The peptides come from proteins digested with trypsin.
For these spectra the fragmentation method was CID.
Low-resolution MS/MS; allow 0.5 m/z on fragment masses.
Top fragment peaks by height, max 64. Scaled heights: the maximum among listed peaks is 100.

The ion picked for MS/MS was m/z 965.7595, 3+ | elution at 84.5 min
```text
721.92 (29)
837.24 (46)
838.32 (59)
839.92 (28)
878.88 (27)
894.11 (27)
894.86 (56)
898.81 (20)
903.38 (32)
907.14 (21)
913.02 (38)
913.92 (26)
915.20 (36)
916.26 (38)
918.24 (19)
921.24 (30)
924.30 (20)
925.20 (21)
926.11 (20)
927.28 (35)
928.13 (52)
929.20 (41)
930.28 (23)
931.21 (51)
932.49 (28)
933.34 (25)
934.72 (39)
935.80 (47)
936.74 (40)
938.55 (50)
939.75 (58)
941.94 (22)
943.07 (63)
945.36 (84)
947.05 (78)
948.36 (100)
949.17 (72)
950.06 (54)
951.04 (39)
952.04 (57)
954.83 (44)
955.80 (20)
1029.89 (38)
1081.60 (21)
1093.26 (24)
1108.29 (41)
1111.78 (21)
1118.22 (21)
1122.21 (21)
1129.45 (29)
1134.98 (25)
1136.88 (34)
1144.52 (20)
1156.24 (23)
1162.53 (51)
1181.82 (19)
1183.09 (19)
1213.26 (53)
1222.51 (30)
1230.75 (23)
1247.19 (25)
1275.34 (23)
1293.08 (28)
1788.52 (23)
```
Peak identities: y8 = 837.24, b16++ = 838.32, b17++ = 894.86, y18++ = 934.72, b20++ = 1029.89, y11 = 1108.29, y22-H2O++ = 1134.98, b24++ = 1230.75, y13-NH3 = 1275.34
Top hit: GFGFVTMASEAEM[Oxidation]NDAISALDGQTM[Oxidation]GGR
Reliability: favoured, 65%
Lower-ranked matches: GFGFVTM[Oxidation]ASEAEMNDAISALDGQTM[Oxidation]GGR (outside chance, 25%)
These differ only in where the modification sits.